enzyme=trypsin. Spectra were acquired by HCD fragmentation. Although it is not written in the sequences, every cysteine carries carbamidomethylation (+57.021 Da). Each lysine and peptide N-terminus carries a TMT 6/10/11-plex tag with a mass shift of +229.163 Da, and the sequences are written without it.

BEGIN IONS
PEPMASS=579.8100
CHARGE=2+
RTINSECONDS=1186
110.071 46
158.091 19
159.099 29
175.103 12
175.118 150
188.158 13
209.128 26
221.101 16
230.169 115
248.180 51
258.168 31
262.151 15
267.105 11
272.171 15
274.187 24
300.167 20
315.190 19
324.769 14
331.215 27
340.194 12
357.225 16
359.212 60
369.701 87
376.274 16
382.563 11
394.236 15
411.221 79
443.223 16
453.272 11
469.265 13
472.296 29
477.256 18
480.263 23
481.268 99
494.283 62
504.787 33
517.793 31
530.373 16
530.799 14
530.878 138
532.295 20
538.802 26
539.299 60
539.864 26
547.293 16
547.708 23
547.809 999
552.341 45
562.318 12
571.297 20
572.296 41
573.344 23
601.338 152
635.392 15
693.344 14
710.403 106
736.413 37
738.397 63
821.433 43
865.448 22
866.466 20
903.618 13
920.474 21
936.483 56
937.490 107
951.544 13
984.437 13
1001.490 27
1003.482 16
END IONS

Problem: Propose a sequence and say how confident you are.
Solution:
- ELEHM(ox)VR - 98%

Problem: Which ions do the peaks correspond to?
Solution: imm. H (110.071), y(1)-NH3 (158.091), y(1) (175.118), cleaved tag (230.169), y(2) (274.187), a(1) (331.215), y(3)-CH4SO (357.225), b(1) (359.212), b(4)²⁺ (369.701), b(5)²⁺ (443.223), b(2) (472.296), y(4)-CH4SO (494.283), precursor-CH4SO²⁺ (547.809), precursor-NH3²⁺ (571.297), a(3) (573.344), b(3) (601.338), a(4) (710.403), y(6)-CH4SO (736.413), b(4) (738.397), b(5)-CH4SO (821.433)

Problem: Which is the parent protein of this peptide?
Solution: D-aminoacyl-tRNA deacylase 1 (DTD1, Q8TEA8, Homo sapiens), residues 41 to 47; number of other genes with the same peptide: 1.

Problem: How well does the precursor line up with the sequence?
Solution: With a calculated m/z of 579.8106, the error comes to -1.0 ppm.